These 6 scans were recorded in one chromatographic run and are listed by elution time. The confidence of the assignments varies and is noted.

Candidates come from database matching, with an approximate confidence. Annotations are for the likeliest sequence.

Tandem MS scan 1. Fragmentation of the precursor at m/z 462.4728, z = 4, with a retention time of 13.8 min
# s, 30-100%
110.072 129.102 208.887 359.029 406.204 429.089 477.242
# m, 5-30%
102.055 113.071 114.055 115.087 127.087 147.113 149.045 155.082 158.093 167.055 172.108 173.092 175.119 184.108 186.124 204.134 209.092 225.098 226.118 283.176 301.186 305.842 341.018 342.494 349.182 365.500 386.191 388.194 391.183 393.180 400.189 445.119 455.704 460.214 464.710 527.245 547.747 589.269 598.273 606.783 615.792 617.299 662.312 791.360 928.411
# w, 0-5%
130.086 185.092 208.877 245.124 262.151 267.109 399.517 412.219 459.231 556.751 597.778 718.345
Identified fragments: 175.12: y1+, 262.15: y2+, 349.18: y3+, 406.20: y4+, 477.24: y5+, 225.10: b2+, 662.31: b6+, 400.19: b7++, 928.41: b8+, 464.71: b8++, 342.49: b9+++, 556.75: b10++, 158.09: y1-NH3+, 245.12: y2-NH3+, 388.19: y4-H2O+, 459.23: y5-H2O+, 460.21: y5-NH3+, 391.18: b7-H2O++, 455.70: b8-H2O++, 547.75: b10-H2O++, 598.27: b11-H2O++, 102.06: immonium E, 110.07: immonium H
Ranking:
* HSGSRHHEPSTRAGSSR selected as M+1 (prob. 90%)
Modified residues: none
Monoisotopic mass: 1844.8739 Da
Protein match: Filaggrin (FLG, P20930)
Organism: Homo sapiens

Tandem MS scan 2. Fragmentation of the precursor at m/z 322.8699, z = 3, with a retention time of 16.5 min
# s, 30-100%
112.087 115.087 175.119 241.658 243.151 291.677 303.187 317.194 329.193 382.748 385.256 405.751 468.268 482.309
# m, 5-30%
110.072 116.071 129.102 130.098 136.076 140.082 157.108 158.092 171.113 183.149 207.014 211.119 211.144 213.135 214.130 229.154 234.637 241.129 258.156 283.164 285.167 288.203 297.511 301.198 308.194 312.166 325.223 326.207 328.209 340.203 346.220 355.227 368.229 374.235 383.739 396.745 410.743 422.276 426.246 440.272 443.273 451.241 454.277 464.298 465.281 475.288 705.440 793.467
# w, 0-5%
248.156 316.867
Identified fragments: 175.12: y1+, 288.20: y2+, 385.26: y3+, 482.31: y4+, 241.66: y4++, 355.23: y6++, 405.75: y7++, 258.16: b2+, 329.19: b3+, 243.15: b4++, 291.68: b5++, 340.20: b6++, 396.75: b7++, 157.11: y1-H2O+, 158.09: y1-NH3+, 368.23: y3-NH3+, 464.30: y4-H2O+, 465.28: y4-NH3+, 793.47: y7-NH3+, 241.13: b2-NH3+, 312.17: b3-NH3+, 468.27: b4-NH3+, 234.64: b4-NH3++, 283.16: b5-NH3++, 301.20: a3+, 316.87: parent-H2O+++, 317.19: parent-NH3+++, 183.15: int PL-CO, 211.14: int PL, 308.19: int PPL, 426.25: int TARP, 112.09: immonium R-NH3
Ranking:
* RTARPPLR (prob. 99%)
Modified residues: none
Monoisotopic mass: 965.5883 Da

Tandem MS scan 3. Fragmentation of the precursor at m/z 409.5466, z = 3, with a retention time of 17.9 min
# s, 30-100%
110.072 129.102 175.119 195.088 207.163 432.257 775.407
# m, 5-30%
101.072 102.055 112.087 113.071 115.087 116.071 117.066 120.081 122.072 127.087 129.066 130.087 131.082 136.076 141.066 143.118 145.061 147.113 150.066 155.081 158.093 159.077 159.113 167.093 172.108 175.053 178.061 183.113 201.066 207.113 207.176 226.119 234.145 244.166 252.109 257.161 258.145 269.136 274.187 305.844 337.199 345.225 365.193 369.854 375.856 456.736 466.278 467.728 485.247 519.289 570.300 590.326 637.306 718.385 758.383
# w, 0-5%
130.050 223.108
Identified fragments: 175.12: y1+, 274.19: y2+, 345.23: y3+, 432.26: y4+, 519.29: y5+, 590.33: y6+, 718.39: y7+, 775.41: y8+, 456.74: y9++, 485.25: y10++, 570.30: y12++, 145.06: b2+, 258.15: b3+, 637.31: b7+, 158.09: y1-NH3+, 257.16: y2-NH3+, 758.38: y8-NH3+, 117.07: a2+, 131.08: int AS-CO, 141.07: int AS-H2O, 159.08: int AS, 167.09: int GH-CO, 195.09: int GH, 252.11: int GHG, 365.19: int GIGH, 101.07: immonium Q, 110.07: immonium H, 112.09: immonium R-NH3
Ranking:
* SGIGHGQASSAVR (prob. 99%)
Modified residues: none
Monoisotopic mass: 1225.6163 Da
Protein match: Filaggrin (FLG, P20930)
Organism: Homo sapiens

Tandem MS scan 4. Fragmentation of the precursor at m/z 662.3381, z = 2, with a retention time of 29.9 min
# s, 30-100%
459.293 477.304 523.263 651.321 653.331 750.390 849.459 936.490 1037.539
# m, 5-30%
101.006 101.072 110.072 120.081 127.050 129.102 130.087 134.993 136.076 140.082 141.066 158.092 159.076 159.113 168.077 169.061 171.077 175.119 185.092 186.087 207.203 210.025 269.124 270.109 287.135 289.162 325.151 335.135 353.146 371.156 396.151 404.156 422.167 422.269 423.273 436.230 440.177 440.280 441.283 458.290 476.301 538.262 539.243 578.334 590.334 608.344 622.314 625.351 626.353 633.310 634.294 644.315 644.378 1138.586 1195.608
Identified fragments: 175.12: y1+, 289.16: y2+, 436.23: y3+, 523.26: y4+, 651.32: y5+, 750.39: y6+, 849.46: y7+, 936.49: y8+, 1037.54: y9+, 1138.59: y10+, 1195.61: y11+, 186.09: b2+, 287.14: b3+, 633.31: y5-H2O+, 634.29: y5-NH3+, 168.08: b2-H2O+, 169.06: b2-NH3+, 269.12: b3-H2O+, 270.11: b3-NH3+, 371.16: b4-NH3+, 101.07: a1+, 158.09: a2+, 653.33: parent-H2O++, 141.07: int GT-H2O, 159.08: int GT, 120.08: immonium F
Ranking:
* QGTTSVVQSFNR (prob. 99%)
Modified residues: none
Monoisotopic mass: 1322.6579 Da

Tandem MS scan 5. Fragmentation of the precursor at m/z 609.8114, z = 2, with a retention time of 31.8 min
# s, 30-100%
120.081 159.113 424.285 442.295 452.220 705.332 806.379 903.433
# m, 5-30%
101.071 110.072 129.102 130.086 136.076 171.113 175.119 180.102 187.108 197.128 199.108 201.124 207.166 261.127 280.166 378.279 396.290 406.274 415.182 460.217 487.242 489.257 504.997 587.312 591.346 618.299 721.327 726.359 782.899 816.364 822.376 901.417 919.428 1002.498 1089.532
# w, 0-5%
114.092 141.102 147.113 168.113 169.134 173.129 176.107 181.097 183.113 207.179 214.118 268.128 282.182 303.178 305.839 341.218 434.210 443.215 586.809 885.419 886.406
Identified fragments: no ion series assigned
Ranking: not identified

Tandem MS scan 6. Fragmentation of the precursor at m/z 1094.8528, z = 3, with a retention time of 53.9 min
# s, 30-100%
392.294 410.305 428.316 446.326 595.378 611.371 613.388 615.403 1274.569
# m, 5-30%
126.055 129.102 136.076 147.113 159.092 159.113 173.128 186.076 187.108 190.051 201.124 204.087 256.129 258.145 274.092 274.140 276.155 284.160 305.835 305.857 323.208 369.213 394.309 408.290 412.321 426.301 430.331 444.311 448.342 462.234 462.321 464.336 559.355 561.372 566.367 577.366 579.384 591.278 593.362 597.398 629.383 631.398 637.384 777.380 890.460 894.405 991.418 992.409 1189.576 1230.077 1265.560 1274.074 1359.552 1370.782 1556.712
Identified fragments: 147.11: y1+, 276.16: y2+, 462.23: y3+, 591.28: y4+, 777.38: y6+, 890.46: y7+, 1189.58: y10+, 1556.71: y13+, 129.10: y1-H2O+, 258.15: y2-H2O+, 136.08: immonium Y, 159.09: immonium W
Ranking:
* EELSSRSVSLTC[Carbamidomethyl]M[Oxidation]INGFYPSDISVEWEK selected as M+3 (prob. 85%)
* EELSSRSVSLTC[Carbamidomethyl]M[Oxidation]IN[Deamidated]GFYPSDISVEWEK selected as M+2 (prob. 5%)
Modified residues: carbamidomethylation on C12 and oxidation on M13
Monoisotopic mass: 3278.5111 Da

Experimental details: Sampled organism(s): Homo sapiens. The study examines the configurations (dimers versus heterotetramer) and functions of the calprotectin subunits S100A8 and S100A9 in inflammatory bowel disease. Stool from patients with active IBD was used for co-immunoprecipitation with S100A8 or S100A9 antibodies to define their protein interaction partners, and size-exclusion fractions of stool and recombinant proteins were analysed by LC-MS/MS. Protease for the digest: trypsin. Fragmentation: HCD; instrument: Orbitrap Eclipse.